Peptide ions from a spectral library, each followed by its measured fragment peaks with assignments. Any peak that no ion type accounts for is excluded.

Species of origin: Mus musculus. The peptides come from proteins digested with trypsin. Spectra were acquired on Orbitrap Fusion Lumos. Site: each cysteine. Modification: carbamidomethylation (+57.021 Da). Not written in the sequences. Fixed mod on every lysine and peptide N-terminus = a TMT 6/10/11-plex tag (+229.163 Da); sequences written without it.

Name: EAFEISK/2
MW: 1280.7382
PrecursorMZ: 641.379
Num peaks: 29
120.081 4 imm(F)
191.119 3 internal-AF-28
219.114 4 internal-AF
230.171 100 whole tag
277.119 4 internal-FE
331.219 31 a1
348.157 6 internal-AFE
359.214 55 b1
376.277 29 y1
402.257 14 a2
430.251 41 b2
445.299 2 y2-18
463.310 46 y2
549.326 14 a3
558.384 1 y3-18
576.394 28 y3
577.321 29 b3
632.374 4 precursor-18^2
678.369 17 a4
687.427 3 y4-18
705.437 18 y4
706.364 75 b4
791.453 7 a5
819.448 21 b5
852.506 15 y5
878.484 2 a6
888.470 2 b6-18
906.480 9 b6
923.543 19 y6
Estimated probability: 99%

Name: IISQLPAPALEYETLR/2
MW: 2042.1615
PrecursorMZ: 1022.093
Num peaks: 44
136.076 8 imm(Y)
141.103 8 internal-PA-28
158.093 5 y1-17
169.098 24 internal-PA
175.119 24 y1
215.139 5 internal-TL
216.098 5 internal-SQ
230.171 100 whole tag
243.134 3 internal-LE
266.151 3 internal-PAP
282.182 11 internal-LPA
288.203 4 y2
293.114 5 internal-EY
314.172 3 internal-ALE
315.260 49 a1
337.188 12 internal-PAPA
343.255 59 b1
389.251 10 y3
394.161 3 internal-YET
411.224 13 internal-PALE
428.343 6 a2
450.272 6 internal-PAPAL
456.339 28 b2
525.360 9 b3-18
543.371 25 b3
546.292 3 y9^2
574.288 7 internal-PALEY
579.313 7 internal-PAPALE
643.435 15 a4
653.419 13 b4-18
671.430 45 b4
681.358 16 y5
703.331 3 internal-PALEYE
756.520 9 a5
784.514 19 b5
923.485 3 y7
952.601 7 b7
1091.573 12 y9
1162.606 4 y10
1259.662 38 y11
1372.743 7 y12
1483.773 4 y13-17
1587.837 11 y14
1700.927 3 y15
Estimated probability: 99%

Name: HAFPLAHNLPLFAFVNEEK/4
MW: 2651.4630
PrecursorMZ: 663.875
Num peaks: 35
120.081 100 imm(F)
183.150 6 internal-PL-28
211.144 7 internal-PL
230.171 41 whole tag
252.110 7 internal-HN
358.213 6 internal-FPL
367.230 5 b1
373.209 4 b8^3
376.277 52 y1
429.251 4 internal-AFPL
433.759 4 b6^2
438.267 9 b2
487.308 6 y2-18
488.291 7 y2-17
502.289 24 b7^2
505.320 29 y2
550.305 3 b8-18^2
559.310 71 b8^2
585.336 20 b3
606.847 5 b9-18^2
615.852 68 b9^2
634.363 16 y3
720.921 21 b11^2
731.379 11 y4-17
748.405 33 y4
767.479 3 a5
794.455 10 b12^2
795.470 13 b5
829.973 4 b13^2
838.516 4 a6
847.473 6 y5
866.510 29 b6
1003.568 4 b7
1117.612 9 b8
1230.695 5 b9
Estimated probability: 99%

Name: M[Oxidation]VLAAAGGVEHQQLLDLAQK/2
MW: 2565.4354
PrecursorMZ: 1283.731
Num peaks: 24
230.171 100 whole tag
358.266 14 y1-18
376.276 38 y1
377.206 19 b1
412.276 50 b2-64
476.275 17 b2
504.335 30 y2
525.361 53 b3-64
575.372 24 y3
589.358 14 b3
596.398 64 b4-64
667.436 38 b5-64
688.457 45 y4
731.432 11 b5
738.473 15 b6-64
803.484 20 y5
852.513 20 b8-64
916.568 14 y6
951.581 9 b9-64
1080.623 13 b10-64
1081.627 14 b10-64+i
1157.708 9 y8
1285.766 9 y9
1422.828 9 y10
Estimated probability: 99%

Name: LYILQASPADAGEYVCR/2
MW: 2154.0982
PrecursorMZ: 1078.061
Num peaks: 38
133.043 3 imm(C(cam))
136.076 13 imm(Y)
158.093 4 y1-17
175.119 21 y1
230.170 100 whole tag
242.150 3 internal-LQ
249.160 7 internal-YI-28
258.109 8 internal-ADA
277.155 6 internal-YI
284.124 18 internal-PAD
315.260 40 a1
318.123 17 y2-17
335.150 7 y2
343.255 70 b1
350.135 4 internal-GEY
355.162 7 internal-PADA
371.156 3 internal-SPAD
412.182 4 internal-PADAG
417.192 3 y3-17
421.172 5 internal-AGEY
478.323 19 a2
506.318 83 b2
541.225 7 internal-PADAGE
591.407 13 a3
597.281 11 y4
619.402 38 b3
704.492 3 a4
726.324 4 y5
732.486 21 b4
783.347 5 y6
854.382 53 y7
860.543 16 b5
931.578 6 b6
1018.612 5 b7
1137.496 8 y10
1224.531 4 y11
1295.564 7 y12
1406.607 4 y13-17
Estimated probability: 99%